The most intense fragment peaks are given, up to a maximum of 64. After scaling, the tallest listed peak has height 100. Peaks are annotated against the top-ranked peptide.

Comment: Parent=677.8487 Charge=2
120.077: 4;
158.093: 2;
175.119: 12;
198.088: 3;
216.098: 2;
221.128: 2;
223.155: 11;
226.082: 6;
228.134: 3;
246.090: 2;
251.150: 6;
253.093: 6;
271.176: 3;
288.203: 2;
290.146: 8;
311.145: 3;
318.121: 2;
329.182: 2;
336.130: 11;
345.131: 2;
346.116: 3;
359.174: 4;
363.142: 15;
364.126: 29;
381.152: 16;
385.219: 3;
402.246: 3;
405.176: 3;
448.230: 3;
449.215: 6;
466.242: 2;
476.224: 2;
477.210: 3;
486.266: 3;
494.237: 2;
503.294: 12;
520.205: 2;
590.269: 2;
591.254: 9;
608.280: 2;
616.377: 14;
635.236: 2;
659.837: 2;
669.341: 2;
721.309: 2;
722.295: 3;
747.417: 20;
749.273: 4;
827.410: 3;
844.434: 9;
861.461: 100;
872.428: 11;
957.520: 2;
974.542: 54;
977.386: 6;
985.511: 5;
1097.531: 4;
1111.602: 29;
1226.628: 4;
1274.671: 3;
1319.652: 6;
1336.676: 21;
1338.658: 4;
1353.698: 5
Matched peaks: 175.12: y1 | 288.20: y2 | 402.25: y3 | 503.29: y4 | 616.38: y5 | 747.42: y6 | 861.46: y7 | 974.54: y8 | 1111.60: y9 | 1226.63: y10 | 381.15: b3 | 494.24: b4 | 608.28: b5 | 158.09: y1-NH3 | 271.18: y2-NH3 | 385.22: y3-NH3 | 486.27: y4-NH3 | 844.43: y7-NH3 | 957.52: y8-NH3 | 226.08: b2-H2O | 363.14: b3-H2O | 364.13: b3-NH3 | 476.22: b4-H2O | 477.21: b4-NH3 | 590.27: b5-H2O | 591.25: b5-NH3 | 721.31: b6-H2O | 722.30: b6-NH3 | 216.10: a2 | 466.24: a4 | 669.34: precursor-NH3²⁺ | 223.16: internal HI-CO | 228.13: internal IN | 246.09: internal NM | 251.15: internal HI | 253.09: internal DH | 329.18: internal ITN | 359.17: internal INM
Call: QDHINMITNLR (very high)
PTMs: none
Chemical formula: C56H95N19O18S
Precursor mass error: +0.4 ppm
Explained intensity: 76%
Backbone bonds with an ion: 10 of 10

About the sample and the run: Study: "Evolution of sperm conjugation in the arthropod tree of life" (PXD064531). The study traces how sperm conjugation evolved across arthropods and uses comparative proteomics of spermatostyles (sperm conjugate structures) from true bugs to test for molecular convergence with beetles. Spermatostyles pooled from several males were prepared in two replicate samples per species, each split into four gel slices. Conditions of this sample: organism: Cuerna striata; material: spermatostyles (pooled from several males); extract: SDS-PAGE gel slice, in-gel tryptic digest; fraction: gel slice 3. The proteins underwent trypsin digestion. Analysis was carried out on Orbitrap Fusion Lumos.